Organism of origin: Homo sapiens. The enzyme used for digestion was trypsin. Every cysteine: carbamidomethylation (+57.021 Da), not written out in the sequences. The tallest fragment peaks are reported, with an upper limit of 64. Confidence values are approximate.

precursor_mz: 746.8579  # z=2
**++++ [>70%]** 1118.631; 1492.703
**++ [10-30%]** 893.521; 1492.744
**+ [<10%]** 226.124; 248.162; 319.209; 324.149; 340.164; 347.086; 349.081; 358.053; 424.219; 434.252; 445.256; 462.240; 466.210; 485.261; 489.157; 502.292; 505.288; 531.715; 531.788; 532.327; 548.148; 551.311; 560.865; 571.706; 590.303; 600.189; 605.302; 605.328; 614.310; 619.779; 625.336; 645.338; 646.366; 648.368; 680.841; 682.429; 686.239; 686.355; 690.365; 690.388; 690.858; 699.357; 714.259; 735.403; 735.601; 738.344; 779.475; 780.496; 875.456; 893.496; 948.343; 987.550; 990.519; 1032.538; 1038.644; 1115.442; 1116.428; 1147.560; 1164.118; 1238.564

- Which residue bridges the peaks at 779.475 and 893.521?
  The spacing of 114.046 matches asparagine (N), whose residue mass is 114.043.

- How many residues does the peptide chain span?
  12 residues long.

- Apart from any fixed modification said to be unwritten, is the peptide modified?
  Yes (phosphorylation on Y1).

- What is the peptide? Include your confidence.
  Y[Phospho]MPQNPHIIATK (0.99)

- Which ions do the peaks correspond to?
  y(2) = 248.162, internal-PQN = 340.164, a(2) = 347.086, y(9)-H2O²⁺ = 502.292, internal-PHIIA = 532.327, y(10)-NH3²⁺ = 551.311, b(4) = 600.189, y(11)²⁺ = 625.336, y(6) = 682.429, parent-NH3²⁺ = 738.344, y(7) = 779.475, y(8) = 893.521, b(7) = 948.343, y(10) = 1118.631, parent = 1492.703

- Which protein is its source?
  Histone-binding protein RBBP7 (RBBP7, Q16576), residues 131 to 142.

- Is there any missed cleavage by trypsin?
  Count: 0.

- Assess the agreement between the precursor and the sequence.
  Calculation gives m/z 746.8545, hence an error of +4.5 ppm.

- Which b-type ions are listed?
  b4 and b7.